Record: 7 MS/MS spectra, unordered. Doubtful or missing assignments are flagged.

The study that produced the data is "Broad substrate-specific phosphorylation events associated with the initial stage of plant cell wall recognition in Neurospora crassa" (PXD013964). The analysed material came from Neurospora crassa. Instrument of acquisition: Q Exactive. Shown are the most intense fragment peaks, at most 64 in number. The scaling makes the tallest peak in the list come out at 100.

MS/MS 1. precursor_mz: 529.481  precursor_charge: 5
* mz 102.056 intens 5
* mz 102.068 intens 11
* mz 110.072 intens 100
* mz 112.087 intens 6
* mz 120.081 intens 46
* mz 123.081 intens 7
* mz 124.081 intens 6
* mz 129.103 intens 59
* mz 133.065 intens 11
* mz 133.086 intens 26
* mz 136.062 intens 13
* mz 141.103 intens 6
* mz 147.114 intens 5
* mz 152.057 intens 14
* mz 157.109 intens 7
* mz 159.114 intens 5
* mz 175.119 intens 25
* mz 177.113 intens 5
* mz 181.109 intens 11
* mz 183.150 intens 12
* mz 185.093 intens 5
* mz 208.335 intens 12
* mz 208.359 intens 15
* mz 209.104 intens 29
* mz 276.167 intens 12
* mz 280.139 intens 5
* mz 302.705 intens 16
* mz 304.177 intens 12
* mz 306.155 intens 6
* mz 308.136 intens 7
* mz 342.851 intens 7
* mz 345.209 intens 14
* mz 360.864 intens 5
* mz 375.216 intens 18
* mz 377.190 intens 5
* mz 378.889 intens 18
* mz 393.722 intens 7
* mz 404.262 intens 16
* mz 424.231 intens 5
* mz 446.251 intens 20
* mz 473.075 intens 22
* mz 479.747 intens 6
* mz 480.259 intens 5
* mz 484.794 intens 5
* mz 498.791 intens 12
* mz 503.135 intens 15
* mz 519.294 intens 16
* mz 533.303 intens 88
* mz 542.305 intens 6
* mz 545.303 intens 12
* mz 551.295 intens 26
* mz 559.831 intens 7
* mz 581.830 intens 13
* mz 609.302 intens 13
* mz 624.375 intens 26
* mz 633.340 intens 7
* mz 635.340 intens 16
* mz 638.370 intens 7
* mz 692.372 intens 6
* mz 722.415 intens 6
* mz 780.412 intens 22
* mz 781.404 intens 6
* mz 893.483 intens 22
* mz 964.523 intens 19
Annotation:
110.07: imm. H
112.09: imm. R-NH3
120.08: imm. F
157.11: y1-H2O
175.12: y1
181.11: internal AH-CO
185.09: internal PS
209.10: internal AH
276.17: y2
280.14: internal AHA
304.18: b2
306.16: internal PAH
375.22: b3
377.19: internal PAHA
393.72: b7²⁺
404.26: y3
446.25: b4
498.79: b9²⁺
519.29: y4
533.30: b10-H3PO4²⁺
551.30: y9²⁺
581.83: b11-H3PO4²⁺
635.34: y11²⁺
638.37: b12-H3PO4²⁺
722.42: b14-H3PO4²⁺
893.48: y7
964.52: y8
Peptide: RFAAPSRPLS[+79.9663]PLPAHALFNDKTR picked at isotope +1
Probability: 98%

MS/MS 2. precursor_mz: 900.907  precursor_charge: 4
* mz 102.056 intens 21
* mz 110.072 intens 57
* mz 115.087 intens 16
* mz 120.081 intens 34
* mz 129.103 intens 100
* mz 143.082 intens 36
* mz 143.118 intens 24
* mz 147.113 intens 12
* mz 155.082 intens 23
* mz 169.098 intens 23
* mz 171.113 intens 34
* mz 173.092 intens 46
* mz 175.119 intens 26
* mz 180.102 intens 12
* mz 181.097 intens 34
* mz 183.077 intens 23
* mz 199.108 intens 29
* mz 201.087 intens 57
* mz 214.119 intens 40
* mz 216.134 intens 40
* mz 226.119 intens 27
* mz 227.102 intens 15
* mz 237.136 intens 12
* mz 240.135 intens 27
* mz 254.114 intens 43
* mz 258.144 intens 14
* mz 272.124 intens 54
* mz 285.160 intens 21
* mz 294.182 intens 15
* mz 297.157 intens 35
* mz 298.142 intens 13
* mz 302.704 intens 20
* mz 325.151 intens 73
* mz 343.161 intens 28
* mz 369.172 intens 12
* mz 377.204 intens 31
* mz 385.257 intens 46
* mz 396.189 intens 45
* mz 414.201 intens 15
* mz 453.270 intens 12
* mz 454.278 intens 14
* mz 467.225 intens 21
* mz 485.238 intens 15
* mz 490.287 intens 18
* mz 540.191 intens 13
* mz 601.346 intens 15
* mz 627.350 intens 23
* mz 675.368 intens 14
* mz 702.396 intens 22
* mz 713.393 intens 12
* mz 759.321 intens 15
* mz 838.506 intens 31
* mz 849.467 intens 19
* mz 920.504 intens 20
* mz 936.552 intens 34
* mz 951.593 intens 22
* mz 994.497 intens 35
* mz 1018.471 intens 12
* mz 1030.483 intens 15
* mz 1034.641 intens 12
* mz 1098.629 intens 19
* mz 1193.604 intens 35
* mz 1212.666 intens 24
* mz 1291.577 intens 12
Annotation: -
Peptide: unidentified

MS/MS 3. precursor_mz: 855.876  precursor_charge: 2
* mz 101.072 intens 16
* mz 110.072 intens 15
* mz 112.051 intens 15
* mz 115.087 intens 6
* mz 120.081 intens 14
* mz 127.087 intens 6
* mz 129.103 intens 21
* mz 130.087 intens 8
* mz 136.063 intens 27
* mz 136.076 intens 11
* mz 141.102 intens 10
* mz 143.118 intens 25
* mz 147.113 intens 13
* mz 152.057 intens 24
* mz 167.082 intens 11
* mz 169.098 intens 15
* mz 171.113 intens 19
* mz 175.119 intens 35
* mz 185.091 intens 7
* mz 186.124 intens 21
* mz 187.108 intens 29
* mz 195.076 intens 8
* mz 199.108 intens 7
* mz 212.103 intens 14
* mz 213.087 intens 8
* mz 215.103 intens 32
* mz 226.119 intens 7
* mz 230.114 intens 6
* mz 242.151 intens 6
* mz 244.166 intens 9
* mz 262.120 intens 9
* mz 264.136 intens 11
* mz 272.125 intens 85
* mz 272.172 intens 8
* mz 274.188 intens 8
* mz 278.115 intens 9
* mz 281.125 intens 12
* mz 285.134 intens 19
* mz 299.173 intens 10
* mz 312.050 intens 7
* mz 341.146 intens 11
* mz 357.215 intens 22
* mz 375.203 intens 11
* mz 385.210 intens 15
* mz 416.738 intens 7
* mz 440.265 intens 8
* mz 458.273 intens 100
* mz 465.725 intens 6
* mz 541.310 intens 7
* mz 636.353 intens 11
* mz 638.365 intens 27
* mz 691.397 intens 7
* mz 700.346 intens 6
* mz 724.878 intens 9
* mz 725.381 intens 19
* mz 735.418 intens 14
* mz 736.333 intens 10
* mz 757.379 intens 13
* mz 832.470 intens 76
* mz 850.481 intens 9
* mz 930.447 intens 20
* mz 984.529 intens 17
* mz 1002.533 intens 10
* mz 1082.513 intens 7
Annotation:
101.07: imm. Q
143.12: internal GI-CO
167.08: internal PS-H2O
171.11: internal GI
175.12: y1
185.09: internal PS
187.11: a2
212.10: internal QT-H2O
215.10: b2
230.11: internal QT
242.15: internal IQ
272.13: b3
274.19: y2
299.17: internal GIQ
357.22: a4
385.21: b4
416.74: y8-H3PO4²⁺
440.27: y4-H2O
458.27: y4
465.73: y8²⁺
541.31: y5-H3PO4
638.37: y6-H3PO4
735.42: y7-H3PO4
736.33: y6
832.47: y8-H3PO4
930.45: y8
Peptide: DVGIQTS[+79.9663]PPPT[+79.9663]PSVR
Probability: 75%
Lower-ranked matches: DVGIQT[+79.9663]SPPPT[+79.9663]PSVR - 15%

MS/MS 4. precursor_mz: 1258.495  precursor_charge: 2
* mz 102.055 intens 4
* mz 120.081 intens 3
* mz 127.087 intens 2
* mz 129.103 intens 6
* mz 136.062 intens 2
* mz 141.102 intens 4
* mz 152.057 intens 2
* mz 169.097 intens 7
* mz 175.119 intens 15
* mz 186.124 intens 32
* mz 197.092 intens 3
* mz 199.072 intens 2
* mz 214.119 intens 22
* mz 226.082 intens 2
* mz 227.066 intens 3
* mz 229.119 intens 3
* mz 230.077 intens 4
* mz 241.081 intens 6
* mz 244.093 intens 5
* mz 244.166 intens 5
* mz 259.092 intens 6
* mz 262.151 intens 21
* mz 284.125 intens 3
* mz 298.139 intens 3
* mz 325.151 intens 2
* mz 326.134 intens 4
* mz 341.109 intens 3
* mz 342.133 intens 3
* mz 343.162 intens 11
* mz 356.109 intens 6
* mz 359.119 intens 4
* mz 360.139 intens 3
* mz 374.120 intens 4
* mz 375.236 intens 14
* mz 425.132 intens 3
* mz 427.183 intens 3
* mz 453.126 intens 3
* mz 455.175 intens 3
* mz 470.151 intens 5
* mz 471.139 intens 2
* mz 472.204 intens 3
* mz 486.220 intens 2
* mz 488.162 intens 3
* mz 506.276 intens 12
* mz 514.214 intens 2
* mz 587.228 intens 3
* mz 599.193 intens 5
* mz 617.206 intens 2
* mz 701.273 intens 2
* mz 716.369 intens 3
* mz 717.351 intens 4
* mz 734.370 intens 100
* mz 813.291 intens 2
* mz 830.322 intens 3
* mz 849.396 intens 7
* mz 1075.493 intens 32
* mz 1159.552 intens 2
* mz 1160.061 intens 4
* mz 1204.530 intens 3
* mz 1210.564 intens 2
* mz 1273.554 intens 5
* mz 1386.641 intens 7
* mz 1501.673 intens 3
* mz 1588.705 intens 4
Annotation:
102.06: imm. E
175.12: y1
186.12: a2
197.09: b2-NH3
214.12: b2
226.08: internal NE-H2O
229.12: internal VE
230.08: internal DN
241.08: internal EE-H2O
244.09: internal NE
259.09: internal EE
262.15: y2
325.15: b3-H2O
326.13: b3-NH3
341.11: internal EDN-H2O
342.13: internal PED
343.16: b3
356.11: internal EED-H2O
359.12: internal EDN
360.14: internal PMM
374.12: internal EED
375.24: y3
455.18: b4-NH3
472.20: b4
488.16: internal EEDN
506.28: y4
587.23: b5
701.27: b6
734.37: y6
813.29: b7-NH3
830.32: b7
849.40: y7
1075.49: y9
1204.53: y10
1273.55: y11-H3PO4
1386.64: y12-H3PO4
1501.67: y13-H3PO4
1588.71: y14-H3PO4
Peptide: NVEEDNESDLS[+79.9663]EPEDPMMLSR
Probability: 99%

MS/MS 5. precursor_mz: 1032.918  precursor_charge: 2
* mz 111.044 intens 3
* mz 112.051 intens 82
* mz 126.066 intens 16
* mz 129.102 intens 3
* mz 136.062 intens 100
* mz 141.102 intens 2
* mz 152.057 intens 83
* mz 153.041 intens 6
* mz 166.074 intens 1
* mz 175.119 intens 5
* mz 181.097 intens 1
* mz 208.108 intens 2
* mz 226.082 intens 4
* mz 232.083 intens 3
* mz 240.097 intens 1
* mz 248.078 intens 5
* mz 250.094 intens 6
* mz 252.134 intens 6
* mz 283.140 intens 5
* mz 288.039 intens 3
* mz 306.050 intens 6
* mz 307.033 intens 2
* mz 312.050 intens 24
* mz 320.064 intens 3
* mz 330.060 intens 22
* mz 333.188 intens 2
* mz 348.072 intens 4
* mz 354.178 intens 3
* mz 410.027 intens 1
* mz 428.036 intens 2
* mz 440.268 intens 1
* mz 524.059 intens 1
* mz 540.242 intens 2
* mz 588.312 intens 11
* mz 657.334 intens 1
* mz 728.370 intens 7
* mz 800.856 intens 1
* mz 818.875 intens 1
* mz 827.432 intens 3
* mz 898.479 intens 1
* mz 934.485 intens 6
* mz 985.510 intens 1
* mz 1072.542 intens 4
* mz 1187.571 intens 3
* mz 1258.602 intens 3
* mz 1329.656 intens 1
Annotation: -
Peptide: not identified

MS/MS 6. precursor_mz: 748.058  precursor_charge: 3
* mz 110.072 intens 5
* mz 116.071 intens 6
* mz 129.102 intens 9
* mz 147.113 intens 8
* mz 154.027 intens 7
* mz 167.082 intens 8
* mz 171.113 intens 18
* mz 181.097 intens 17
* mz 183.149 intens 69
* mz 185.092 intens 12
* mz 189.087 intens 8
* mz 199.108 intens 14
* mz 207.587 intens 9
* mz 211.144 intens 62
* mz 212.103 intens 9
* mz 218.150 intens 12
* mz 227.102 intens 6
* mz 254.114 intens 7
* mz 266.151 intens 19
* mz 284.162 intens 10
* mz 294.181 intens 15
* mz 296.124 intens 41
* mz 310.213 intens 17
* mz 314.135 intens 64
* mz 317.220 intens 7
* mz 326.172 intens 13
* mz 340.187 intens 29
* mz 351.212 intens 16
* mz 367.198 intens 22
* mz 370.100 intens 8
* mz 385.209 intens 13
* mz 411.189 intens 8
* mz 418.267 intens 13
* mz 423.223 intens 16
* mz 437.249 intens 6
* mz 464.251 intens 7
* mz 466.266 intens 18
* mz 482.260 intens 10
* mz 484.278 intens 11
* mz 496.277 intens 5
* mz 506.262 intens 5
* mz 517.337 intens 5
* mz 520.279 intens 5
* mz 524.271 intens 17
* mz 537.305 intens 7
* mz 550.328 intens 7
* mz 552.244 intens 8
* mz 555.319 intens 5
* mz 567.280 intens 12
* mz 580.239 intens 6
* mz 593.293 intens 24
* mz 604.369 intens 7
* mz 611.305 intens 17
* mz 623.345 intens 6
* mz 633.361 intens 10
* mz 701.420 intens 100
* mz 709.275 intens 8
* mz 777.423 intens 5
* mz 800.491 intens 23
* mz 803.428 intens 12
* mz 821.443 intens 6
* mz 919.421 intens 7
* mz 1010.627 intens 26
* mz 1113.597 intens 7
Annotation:
129.10: y1-H2O
147.11: y1
189.09: b2
218.15: y2
266.15: internal VPS-H2O
284.16: internal VPS
296.12: internal PTD-H2O
310.21: internal PIV
314.14: internal PTD
317.22: y3
326.17: internal DPI
340.19: internal PLE
351.21: y7²⁺
370.10: b3
385.21: internal PSVT
411.19: internal PTDP
418.27: y4
482.26: b5-H3PO4
484.28: internal PSVTV
517.34: y5
524.27: internal PIPTD
550.33: internal PLEPI
552.24: a5
555.32: internal PSVTVA
580.24: b5
604.37: y6
611.31: b6-H3PO4
623.35: internal PTDPIV
701.42: y7
709.28: b6
800.49: y8
821.44: b8-H3PO4
919.42: b8
1010.63: y10
Peptide: STT[+79.9663]PLEPIPTDPIVPSVTVAK
Probability: 80%
Lower-ranked matches: S[+79.9663]TTPLEPIPTDPIVPSVTVAK - 15%

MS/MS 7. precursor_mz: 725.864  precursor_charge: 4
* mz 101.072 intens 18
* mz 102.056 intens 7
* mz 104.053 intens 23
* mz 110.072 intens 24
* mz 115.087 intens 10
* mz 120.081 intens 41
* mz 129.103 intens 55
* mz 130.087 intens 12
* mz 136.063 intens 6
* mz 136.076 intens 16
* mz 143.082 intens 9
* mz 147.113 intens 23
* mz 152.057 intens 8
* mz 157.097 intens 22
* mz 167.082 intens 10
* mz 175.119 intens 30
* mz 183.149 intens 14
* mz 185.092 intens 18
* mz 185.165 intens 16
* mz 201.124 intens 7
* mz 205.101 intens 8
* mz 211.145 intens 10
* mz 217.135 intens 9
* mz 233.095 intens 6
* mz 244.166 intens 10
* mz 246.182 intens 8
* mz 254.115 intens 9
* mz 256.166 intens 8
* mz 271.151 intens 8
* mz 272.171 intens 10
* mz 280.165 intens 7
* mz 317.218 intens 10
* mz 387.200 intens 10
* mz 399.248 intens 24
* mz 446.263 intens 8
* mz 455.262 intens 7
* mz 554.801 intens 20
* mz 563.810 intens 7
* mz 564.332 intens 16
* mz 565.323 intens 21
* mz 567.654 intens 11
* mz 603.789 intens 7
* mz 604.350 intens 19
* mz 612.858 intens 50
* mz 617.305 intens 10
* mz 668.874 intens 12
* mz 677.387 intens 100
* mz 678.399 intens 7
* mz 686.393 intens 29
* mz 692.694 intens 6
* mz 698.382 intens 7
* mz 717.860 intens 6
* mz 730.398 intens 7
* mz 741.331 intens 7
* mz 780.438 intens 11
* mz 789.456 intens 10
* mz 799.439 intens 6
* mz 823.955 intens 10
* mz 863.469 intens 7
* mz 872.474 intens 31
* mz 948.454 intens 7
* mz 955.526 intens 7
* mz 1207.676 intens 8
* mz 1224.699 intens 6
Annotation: -
Peptide: unassigned